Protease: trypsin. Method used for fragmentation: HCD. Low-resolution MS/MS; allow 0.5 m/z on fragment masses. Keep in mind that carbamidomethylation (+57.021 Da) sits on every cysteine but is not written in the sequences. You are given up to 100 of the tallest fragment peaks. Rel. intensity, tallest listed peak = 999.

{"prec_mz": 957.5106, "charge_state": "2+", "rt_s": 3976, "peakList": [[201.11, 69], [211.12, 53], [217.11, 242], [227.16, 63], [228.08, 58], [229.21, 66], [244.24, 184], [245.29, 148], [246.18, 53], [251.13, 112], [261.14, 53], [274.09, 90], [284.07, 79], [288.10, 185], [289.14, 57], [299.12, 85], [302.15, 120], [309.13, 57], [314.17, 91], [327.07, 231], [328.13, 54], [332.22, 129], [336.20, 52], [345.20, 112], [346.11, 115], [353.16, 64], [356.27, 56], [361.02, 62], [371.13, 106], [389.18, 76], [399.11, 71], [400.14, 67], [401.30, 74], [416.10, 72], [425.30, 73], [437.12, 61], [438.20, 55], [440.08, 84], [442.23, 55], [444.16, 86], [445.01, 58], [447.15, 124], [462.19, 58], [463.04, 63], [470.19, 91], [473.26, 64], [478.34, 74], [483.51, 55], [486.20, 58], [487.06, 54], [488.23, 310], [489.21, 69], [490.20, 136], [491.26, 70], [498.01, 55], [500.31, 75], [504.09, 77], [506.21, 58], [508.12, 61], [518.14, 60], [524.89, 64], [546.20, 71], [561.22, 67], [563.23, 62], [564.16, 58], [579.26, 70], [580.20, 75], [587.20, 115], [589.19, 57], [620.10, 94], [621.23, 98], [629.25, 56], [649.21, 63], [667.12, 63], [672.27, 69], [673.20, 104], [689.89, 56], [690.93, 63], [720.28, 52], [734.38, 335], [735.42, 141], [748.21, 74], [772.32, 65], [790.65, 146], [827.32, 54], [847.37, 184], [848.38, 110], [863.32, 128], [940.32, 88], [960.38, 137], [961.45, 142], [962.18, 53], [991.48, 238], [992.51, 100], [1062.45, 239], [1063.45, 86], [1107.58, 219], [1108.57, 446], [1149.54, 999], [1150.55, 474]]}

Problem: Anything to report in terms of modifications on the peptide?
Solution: None to report.

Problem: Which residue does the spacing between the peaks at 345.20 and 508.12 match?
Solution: Observed difference: 162.92. Matching residue: tyrosine (Y). Residue mass: 163.06.

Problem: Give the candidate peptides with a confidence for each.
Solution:
#1 ENTYVTVFLLNGFQLR | 0.99

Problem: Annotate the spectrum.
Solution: 288.10: y(2); 416.10: y(3); 563.23: y(4); 734.38: y(6); 847.37: y(7); 960.38: y(8); 1107.58: y(9); 345.20: b(3); 508.12: b(4); 546.20: y(4)-NH3; 327.07: b(3)-H2O; 490.20: b(4)-H2O; 589.19: b(5)-H2O; 579.26: a(5); 735.42: y(6) M+1; 848.38: y(7) M+1

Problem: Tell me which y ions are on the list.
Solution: y2, y3, y4, y6, y7, y8 and y9.